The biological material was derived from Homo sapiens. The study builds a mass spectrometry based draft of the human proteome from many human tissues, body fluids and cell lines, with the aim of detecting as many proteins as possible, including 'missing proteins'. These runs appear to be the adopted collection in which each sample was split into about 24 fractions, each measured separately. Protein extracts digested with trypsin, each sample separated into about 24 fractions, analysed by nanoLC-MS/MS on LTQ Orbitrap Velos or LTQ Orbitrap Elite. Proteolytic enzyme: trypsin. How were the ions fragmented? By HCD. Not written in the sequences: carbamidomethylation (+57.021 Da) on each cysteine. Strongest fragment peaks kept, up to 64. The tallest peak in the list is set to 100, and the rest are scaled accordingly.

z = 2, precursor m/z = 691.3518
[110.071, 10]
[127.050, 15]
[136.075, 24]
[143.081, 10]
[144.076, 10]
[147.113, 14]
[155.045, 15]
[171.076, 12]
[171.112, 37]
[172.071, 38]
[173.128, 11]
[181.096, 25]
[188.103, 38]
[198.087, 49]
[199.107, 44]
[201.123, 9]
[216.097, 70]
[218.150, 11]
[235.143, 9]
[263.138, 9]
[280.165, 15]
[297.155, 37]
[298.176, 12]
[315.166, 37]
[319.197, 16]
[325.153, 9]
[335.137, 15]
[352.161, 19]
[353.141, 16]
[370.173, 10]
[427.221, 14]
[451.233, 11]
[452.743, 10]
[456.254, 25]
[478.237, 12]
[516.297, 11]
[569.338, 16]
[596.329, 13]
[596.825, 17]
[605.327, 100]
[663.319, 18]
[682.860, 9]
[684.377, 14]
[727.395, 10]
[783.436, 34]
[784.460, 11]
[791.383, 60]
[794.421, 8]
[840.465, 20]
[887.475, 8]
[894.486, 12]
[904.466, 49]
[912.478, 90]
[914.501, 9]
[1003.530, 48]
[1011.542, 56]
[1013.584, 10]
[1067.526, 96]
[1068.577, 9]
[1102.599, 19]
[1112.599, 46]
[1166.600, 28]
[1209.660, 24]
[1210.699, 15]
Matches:
1) GNPTVEVDLHTAK isolated at M+1 (90%)
Elemental formula: C59H97N17O21
Cleavages seen: 11 of 12
Protein match: Beta-enolase (ENO3, P13929)
Order not shown by the fragments: G1-N2
Identified fragments: immonium H 110.071 | a2 144.076 | y1 147.113 | b2-NH3 155.045 | b2 172.071 | y2-NH3 201.123 | y2 218.150 | int(PTV-H2O) 280.165 | int(PTV) 298.176 | y3 319.197 | b4-H2O 352.161 | b4-NH3 353.141 | b4 370.173 | int(PTVE) 427.221 | b5-H2O 451.233 | y4 456.254 | y5 569.338 | y11-H2O^2+ 596.329 | y11-NH3^2+ 596.825 | y11^2+ 605.327 | y6 684.377 | y7 783.436 | y8 912.478 | y9 1011.542 | y10 1112.599 | y11 1209.660